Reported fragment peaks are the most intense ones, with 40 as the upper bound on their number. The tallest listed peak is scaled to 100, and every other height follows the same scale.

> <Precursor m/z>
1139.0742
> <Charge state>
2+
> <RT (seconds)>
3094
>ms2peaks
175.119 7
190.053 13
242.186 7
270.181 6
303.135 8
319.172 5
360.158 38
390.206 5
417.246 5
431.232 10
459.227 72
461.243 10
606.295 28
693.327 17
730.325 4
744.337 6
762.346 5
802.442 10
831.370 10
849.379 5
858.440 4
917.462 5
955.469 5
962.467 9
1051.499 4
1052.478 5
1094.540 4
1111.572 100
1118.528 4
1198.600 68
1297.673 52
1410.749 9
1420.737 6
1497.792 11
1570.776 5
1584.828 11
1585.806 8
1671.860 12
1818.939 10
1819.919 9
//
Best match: (ac)-M(ox)LGVFSSSIVSPPDELVAAGSR
Reliability: 99%
Other contenders: none found
Mods: acetylation on the N-terminus and oxidation on M1 | Elemental formula: C99H161N25O34S | Theoretical neutral mass: 2276.1358 Da | Mass error: -0.9 ppm | Cleavages seen: 17 of 21 | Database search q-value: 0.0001 | Observed mass: 2276.134 Da
What each peak is: y1 = 175.12; y3 = 319.17; y4 = 390.21; y5 = 461.24; y8 = 802.44; y9 = 917.46; y11 = 1111.57; y12 = 1198.60; y13 = 1297.67; y14 = 1410.75; y15 = 1497.79; y16 = 1584.83; y17 = 1671.86; y18 = 1818.94; b1 = 190.05; b2 = 303.14; b3 = 360.16; b4 = 459.23; b5 = 606.30; b6 = 693.33; y11-NH3 = 1094.54; b7-H2O = 762.35; b8-H2O = 849.38; b9-H2O = 962.47; a4 = 431.23; int. LGV = 270.18; int. LGVF = 417.25

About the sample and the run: Species of origin: Nicotiana benthamiana. Experimental condition: material: leaf; treatment: biotin labelling; extract: streptavidin enrichment of biotinylated proteins. Proteins were digested with trypsin. The spectra come from Q Exactive, and fragmentation was by HCD.